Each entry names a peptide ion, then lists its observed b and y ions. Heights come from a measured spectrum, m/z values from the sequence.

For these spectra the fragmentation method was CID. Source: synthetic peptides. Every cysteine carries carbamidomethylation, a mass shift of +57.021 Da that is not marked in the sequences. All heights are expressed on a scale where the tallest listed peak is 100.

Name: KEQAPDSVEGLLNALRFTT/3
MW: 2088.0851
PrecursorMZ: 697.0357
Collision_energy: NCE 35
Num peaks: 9
368.182 7 y3
524.283 7 y4
634.330 3 b12++
637.367 3 y5
726.870 10 b14++
783.412 13 b15++
861.463 100 b16++
935.531 33 y8
985.521 17 b18++

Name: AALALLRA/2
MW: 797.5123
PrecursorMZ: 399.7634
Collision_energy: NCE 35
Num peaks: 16
143.081 15 b2
246.156 16 y2
256.166 21 b3
272.184 2 y5++
327.203 33 b4
328.726 73 y6++
355.240 100 b7++
359.240 47 y3
364.245 4 y7++
440.287 35 b5
472.324 59 y4
543.361 59 y5
553.371 16 b6
656.445 38 y6
709.472 12 b7
727.482 1 y7

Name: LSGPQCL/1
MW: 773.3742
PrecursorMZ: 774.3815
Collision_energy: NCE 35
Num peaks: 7
292.133 5 y2
420.191 5 y3
483.256 17 b5
517.244 39 y4
574.265 100 y5
643.287 27 b6
661.297 15 y6

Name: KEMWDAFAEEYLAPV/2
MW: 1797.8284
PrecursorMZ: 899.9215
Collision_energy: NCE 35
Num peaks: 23
286.176 4 y3
562.324 1 y5
575.265 2 b4
619.263 5 b10++
690.292 3 b5
691.366 4 y6
700.795 2 b11++
757.337 3 b12++
761.329 5 b6
792.856 39 b13++
820.409 4 y7
841.382 12 b14++
891.446 4 y8
908.397 5 b7
979.434 6 b8
1038.514 2 y9
1108.477 6 b9
1109.551 4 y10
1237.519 5 b10
1400.583 4 b11
1410.658 1 y12
1513.667 17 b12
1584.704 100 b13

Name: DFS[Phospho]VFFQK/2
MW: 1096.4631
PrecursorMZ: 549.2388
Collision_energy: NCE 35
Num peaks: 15
263.103 50 b2
275.171 8 y2
285.158 1 y4++
334.692 2 y5++
418.191 6 y6++
422.240 52 y3
430.101 20 b3
491.725 65 y7++
529.169 16 b4
569.308 85 y4
668.377 24 y5
676.238 12 b5
823.306 3 b6
835.375 100 y6
951.365 7 b7

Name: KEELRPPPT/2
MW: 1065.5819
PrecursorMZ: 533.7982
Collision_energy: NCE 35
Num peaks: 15
217.118 8 y2
258.145 4 b2
314.171 14 y3
377.216 3 b6++
387.187 6 b3
411.224 92 y4
425.743 11 b7++
474.269 21 b8++
500.271 4 b4
567.325 15 y5
656.373 89 b5
680.409 31 y6
753.425 4 b6
809.452 63 y7
938.494 100 y8

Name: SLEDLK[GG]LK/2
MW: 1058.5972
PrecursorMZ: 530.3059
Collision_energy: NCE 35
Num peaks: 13
201.123 28 b2
260.197 11 y2
330.166 7 b3
430.248 14 y6++
445.193 9 b4
486.790 9 y7++
502.335 38 y3
558.277 8 b5
615.419 18 y4
730.446 48 y5
800.415 12 b6
859.488 100 y6
913.499 12 b7

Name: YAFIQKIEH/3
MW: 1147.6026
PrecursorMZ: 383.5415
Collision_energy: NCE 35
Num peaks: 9
156.077 3 y1
235.108 10 b2
327.682 1 y5++
398.203 2 y3
457.758 100 y7++
493.277 37 y8++
495.260 1 b4
526.298 3 y4
654.357 3 y5